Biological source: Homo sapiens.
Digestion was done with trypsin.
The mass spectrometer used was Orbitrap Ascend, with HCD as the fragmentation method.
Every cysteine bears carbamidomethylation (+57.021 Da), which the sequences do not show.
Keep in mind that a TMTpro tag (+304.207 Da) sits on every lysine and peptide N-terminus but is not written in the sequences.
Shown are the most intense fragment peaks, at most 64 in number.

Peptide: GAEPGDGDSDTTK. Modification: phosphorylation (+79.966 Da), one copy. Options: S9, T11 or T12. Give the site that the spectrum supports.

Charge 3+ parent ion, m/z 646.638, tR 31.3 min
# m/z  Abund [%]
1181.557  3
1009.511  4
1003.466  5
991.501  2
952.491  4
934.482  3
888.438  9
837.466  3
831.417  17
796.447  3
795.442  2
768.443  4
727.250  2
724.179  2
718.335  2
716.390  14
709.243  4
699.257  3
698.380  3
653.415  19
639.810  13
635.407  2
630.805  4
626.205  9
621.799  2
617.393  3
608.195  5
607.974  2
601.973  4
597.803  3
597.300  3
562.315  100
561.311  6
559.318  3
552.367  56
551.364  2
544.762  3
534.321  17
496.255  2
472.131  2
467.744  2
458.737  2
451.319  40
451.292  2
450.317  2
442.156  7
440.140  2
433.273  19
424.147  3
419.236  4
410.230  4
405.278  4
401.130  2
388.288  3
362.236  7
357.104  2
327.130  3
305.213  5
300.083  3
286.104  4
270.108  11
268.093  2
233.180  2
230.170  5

Agreement with y3 at 653.415 and y4 at 768.443 is found for S9 but not for T11. Looking at y2 at 552.367, y3 at 653.415 and y4 at 768.443, the match is with S9, not with T12. Result: site S9, GAEPGDGDS(+79.97)DTTK.

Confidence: almost certain, 99%
Marked peaks: 562.315 -> b3, 552.367 -> y2, 451.319 -> y1, 653.415 -> y3, 433.273 -> b2, 831.417 -> b6, 534.321 -> a3, 716.390 -> b5, 639.810 -> y10-H3PO4 2+, 270.108 -> int. PGD, 888.438 -> b7, 442.156 -> int. PGDGD, 362.236 -> b1, 305.213 -> intact tag, 1003.466 -> b8, 952.491 -> y6-H3PO4, 768.443 -> y4, 419.236 -> y5-H3PO4 2+, 1009.511 -> y7-H3PO4, 405.278 -> a2, 327.130 -> int. PGDG, 698.380 -> b5-H2O, 1181.557 -> y9-H3PO4, 837.466 -> y5-H3PO4, 635.407 -> y3-H2O